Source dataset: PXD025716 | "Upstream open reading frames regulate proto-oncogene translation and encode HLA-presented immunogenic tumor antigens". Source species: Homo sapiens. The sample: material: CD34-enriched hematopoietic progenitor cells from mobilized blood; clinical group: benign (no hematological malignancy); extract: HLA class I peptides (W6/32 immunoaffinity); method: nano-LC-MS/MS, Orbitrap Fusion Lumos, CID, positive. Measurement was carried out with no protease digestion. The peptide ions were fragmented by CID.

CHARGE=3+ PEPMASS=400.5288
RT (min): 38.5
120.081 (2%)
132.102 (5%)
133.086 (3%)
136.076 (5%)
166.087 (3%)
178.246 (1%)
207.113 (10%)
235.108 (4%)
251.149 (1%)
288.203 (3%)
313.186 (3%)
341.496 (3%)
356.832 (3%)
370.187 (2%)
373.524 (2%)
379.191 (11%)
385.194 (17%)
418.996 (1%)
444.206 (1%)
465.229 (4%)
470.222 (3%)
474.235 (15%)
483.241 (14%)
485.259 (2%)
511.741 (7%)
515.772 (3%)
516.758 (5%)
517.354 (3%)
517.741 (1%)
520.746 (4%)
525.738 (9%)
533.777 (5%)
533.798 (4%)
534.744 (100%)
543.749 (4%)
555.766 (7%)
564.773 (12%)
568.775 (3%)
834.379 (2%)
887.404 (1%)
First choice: AYEHKFYEI [very high]
Mods: none | Formula: C58H78N12O16 | Error: -1.1 ppm | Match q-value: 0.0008 | Protein: Spatacsin (SPG11, Q96JI7) | Organism: Homo sapiens | Neutral mass: 1198.565 Da | Order not shown by the fragments: E3-Y7
Ions assigned:
| m/z | ion |
|---|---|
| 120.08 | Imm-F |
| 132.10 | y1 |
| 136.08 | Imm-Y |
| 207.11 | a2 |
| 235.11 | b2 |
| 470.22 | b7^2 |
| 474.24 | y7-H2O^2 |
| 483.24 | y7^2 |
| 525.74 | b8-H2O^2 |
| 534.74 | b8^2 |
| 555.77 | y8-H2O^2 |
| 564.77 | y8^2 |